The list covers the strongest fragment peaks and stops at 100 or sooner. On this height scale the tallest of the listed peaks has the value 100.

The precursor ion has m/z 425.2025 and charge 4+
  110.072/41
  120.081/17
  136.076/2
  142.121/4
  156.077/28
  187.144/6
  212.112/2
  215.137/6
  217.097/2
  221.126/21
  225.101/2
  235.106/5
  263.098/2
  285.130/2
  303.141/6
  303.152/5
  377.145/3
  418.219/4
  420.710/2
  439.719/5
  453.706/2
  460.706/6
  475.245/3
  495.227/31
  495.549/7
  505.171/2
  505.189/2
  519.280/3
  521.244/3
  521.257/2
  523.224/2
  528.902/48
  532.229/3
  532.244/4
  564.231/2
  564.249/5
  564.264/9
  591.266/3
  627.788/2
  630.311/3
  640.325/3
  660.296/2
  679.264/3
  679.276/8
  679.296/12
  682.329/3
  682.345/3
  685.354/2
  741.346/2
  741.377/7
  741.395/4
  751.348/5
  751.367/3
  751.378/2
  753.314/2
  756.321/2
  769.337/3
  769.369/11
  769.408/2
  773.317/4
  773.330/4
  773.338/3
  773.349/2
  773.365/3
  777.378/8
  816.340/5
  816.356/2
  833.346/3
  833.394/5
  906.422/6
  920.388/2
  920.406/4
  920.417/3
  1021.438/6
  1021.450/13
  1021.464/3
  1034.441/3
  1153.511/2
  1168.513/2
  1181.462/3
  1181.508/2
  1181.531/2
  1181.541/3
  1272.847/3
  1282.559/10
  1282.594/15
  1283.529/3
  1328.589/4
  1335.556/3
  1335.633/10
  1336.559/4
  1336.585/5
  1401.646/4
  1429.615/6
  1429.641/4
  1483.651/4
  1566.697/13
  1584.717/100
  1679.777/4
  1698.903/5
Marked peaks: 156.077 = y1 +H | 303.141 = y2 +F | 564.264 = y4 +FN | 679.276 = y5 +D | 816.340 = y6 +H | 1336.585 = y10 | 1483.651 = y11 +F | 495.227 = y11(3+) | 1584.717 = y12 +T | 528.902 = y12(3+) | 215.137 = b2 +IT | 285.130 = y2-H2O | 660.296 = y10-NH3(2+) | 1566.697 = y12-H2O | 777.378 = b6-H2O | 187.144 = a2 | 420.710 = precursor-H2O(4+) | 225.101 = internal SH | 235.106 = internal DF-CO | 263.098 = internal DF | 377.145 = internal DFN | 418.219 = internal FNR | 521.244 = internal NRYS | 110.072 = immonium H | 120.081 = immonium F | 136.076 = immonium Y
Candidate: ITFNRYSHDFNFH
Match confidence: fairly high
Modifications: none
Formula: C79H104N22O21
Calculated monoisotopic mass: 1696.7746 Da
Precursor mass error: +3.7 ppm
Intensity explained: 54%
Order taken from the database: N4-S7, F10-N11

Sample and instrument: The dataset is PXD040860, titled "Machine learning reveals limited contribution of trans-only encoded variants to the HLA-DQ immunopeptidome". This one is from Homo sapiens. The peptides went into the measurement without being digested by a protease. The data come from TripleTOF 5600.